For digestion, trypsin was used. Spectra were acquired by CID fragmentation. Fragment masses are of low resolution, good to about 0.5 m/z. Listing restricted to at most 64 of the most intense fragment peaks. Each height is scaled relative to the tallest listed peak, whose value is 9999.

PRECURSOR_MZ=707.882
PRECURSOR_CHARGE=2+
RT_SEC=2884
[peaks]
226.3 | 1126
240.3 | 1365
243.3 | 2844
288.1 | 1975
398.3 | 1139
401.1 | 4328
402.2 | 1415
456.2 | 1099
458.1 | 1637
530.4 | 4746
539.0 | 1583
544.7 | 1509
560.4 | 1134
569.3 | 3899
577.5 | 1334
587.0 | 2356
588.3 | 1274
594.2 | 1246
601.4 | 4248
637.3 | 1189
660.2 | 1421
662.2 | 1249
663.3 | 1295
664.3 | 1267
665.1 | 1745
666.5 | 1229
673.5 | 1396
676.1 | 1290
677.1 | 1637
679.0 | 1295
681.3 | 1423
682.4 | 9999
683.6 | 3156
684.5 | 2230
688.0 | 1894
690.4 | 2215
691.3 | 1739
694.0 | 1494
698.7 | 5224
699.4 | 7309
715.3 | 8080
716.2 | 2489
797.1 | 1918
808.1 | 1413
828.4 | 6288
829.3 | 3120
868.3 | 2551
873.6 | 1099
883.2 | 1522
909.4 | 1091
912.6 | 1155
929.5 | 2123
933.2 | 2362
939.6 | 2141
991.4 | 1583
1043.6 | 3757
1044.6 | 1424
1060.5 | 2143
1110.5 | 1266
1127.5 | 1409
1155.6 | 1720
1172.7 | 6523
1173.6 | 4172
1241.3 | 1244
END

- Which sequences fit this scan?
  1. IEENTLNAELLR [very high]

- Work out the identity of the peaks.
  715.3 [y(6)], 1172.7 [y(10)], 828.4 [y(7)], 698.7 [precursor-H2O^2], 530.4 [y(4)], 401.1 [y(3)], 601.4 [y(5)], 1173.6 [y(10)+i], 569.3 [b(5)-H2O], 1043.6 [y(9)], 829.3 [y(7)+i], 243.3 [b(2)], 716.2 [y(6)+i], 587.0 [y(10)^2 or b(5)], 929.5 [y(8)], 288.1 [y(2)], 1155.6 [y(10)-NH3], 458.1 [a(4)], 1044.6 [y(9)+i], 402.2 [y(3)+i], 1127.5 [b(10)], 1110.5 [b(10)-NH3], 912.6 [y(8)-NH3]

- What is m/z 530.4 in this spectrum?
  That's y(4) at m/z 530.4, in other words the last 4 residues (ELLR), charge 1+.

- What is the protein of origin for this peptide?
  Desmoglein-3 (Dsg3, O35902), residues 276 to 287.

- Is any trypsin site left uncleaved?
  Missed sites: 0.